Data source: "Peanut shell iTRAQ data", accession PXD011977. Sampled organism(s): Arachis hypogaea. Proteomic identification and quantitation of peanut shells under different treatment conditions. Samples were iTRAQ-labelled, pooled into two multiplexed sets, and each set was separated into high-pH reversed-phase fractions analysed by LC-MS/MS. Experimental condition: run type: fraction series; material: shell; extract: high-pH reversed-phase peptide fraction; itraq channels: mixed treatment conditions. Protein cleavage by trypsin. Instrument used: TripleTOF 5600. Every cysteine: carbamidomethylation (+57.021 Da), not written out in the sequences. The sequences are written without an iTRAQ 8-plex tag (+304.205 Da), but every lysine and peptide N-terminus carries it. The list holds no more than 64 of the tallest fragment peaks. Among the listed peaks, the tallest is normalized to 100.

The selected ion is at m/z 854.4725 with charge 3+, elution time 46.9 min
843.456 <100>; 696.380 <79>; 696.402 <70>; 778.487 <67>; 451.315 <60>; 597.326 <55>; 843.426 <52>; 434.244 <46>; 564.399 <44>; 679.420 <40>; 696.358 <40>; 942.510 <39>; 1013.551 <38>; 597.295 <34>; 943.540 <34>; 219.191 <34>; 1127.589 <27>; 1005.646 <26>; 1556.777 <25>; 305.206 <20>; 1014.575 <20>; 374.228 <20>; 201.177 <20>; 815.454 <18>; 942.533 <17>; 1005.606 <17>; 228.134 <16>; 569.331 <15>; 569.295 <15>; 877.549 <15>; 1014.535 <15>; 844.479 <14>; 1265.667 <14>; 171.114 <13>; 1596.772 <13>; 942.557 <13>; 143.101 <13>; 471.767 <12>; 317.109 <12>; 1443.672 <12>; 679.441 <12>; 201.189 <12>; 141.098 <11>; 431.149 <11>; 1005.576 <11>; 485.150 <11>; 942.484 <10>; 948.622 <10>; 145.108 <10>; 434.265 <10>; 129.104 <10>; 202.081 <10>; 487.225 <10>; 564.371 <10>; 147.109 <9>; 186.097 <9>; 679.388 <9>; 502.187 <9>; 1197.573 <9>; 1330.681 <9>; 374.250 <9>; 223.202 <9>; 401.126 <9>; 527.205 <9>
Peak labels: int(NS) (202.081) | int(NL) (228.134) | int(NSD) (317.109) | int(NSDN) (431.149) | b1+ (434.244) | y1+ (451.315) | y2+ (564.399) | a2+ (569.331) | b2+ (597.326) | y3+ (679.420) | b3+ (696.380) | y4+ (778.487) | a4+ (815.454) | b4+ (843.456) | y5+ (877.549) | b5+ (942.533) | y7+ (1005.606) | b6+ (1013.551) | b7+ (1127.589) | b10+ (1443.672) | b11+ (1556.777) | b12-NH3+ (1596.772)
Call: EYVFVANSDNLGAVVDLK - firm, 99%
Precursor error: -1.6 ppm
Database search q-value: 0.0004
Neutral mass: 2560.396 Da
Order not shown by the fragments: S8-N10, G12-A13